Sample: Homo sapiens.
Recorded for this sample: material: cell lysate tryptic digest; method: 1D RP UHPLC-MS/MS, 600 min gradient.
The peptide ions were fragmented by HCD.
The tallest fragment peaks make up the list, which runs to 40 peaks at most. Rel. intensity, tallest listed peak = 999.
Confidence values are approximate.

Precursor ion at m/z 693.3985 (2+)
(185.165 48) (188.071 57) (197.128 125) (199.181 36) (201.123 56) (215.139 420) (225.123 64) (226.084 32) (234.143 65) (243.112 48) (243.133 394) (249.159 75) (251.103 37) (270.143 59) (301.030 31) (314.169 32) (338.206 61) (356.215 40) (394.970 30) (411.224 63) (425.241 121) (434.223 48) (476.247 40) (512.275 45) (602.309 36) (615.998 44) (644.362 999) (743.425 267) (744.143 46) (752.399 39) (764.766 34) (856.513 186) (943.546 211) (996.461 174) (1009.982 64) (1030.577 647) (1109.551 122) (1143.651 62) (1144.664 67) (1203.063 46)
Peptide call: ELISSLVPLAESK (confidence 99%)
Modifications: none; Formula: C62H108N14O21; Precursor mass error: +0.8 ppm; Backbone bonds with an ion: 8 of 12; Protein match: Kinetochore-associated protein 1 (KNTC1, P50748); Species: Homo sapiens; Measured neutral mass: 1384.782 Da
Fragment annotation:
  197.13 internal VP
  201.12 internal IS
  215.14 a2
  225.12 b2-H2O
  234.14 y2
  243.13 b2
  314.17 y6-NH3 2+
  338.21 b3-H2O
  356.22 b3
  411.22 internal PLAE
  425.24 b4-H2O
  434.22 y4
  512.28 b5-H2O
  644.36 y6
  743.43 y7
  856.51 y8
  943.55 y9
  1030.58 y10
  1143.65 y11
  1144.66 y11 13C